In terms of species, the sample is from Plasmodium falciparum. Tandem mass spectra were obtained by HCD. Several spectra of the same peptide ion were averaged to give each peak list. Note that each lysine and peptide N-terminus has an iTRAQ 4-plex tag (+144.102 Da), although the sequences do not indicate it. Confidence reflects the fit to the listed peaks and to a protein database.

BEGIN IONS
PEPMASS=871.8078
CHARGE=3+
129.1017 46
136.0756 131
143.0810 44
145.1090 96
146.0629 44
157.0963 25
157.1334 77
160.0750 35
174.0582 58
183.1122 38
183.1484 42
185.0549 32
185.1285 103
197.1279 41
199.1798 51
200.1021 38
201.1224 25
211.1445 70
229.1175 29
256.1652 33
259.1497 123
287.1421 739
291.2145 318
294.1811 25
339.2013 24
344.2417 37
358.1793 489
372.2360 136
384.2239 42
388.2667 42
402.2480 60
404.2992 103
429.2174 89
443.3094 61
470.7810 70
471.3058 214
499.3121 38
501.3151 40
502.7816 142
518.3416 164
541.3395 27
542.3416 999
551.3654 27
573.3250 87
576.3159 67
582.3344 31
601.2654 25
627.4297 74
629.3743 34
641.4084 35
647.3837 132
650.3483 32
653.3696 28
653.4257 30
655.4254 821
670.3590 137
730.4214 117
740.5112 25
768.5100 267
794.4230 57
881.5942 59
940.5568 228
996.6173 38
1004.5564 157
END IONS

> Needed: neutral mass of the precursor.
2612.402 Da [(m/z − 1.00728) × 3].

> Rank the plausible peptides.
NIVALIIDSDYTFPLM(+15.99)ENIK, probability 0.99

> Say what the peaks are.
Y immonium = 136.0756, cleaved tag = 145.1090, int AL-CO = 157.1334, int PL-CO = 183.1484, int AL = 185.1285, int ID-CO = 201.1224, int PL = 211.1445, int ID = 229.1175, b1 = 259.1497, y1 = 291.2145, a2 = 344.2417, int PLM(+15.99) = 358.1793, b2 = 372.2360, y2 = 404.2992, a3 = 443.3094, y7-CH4SO++ = 470.7810, b3 = 471.3058, y3-NH3 = 501.3151, y7++ = 502.7816, y3 = 518.3416, b4 = 542.3416, y8++ = 576.3159, int PLM(+15.99)EN = 601.2654, a5 = 627.4297, y4-H2O = 629.3743, y4 = 647.3837, b5 = 655.4254, y5-CH4SO = 730.4214, a6 = 740.5112, b6 = 768.5100, y5 = 794.4230, b7 = 881.5942, y7-CH4SO = 940.5568, b8 = 996.6173, y7 = 1004.5564

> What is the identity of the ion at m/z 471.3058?
m/z 471.3058, ion b3, the first 3 residues (NIV), charge 1+.

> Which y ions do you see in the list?
y1, y2, y3, y4, y5, y7 and y8.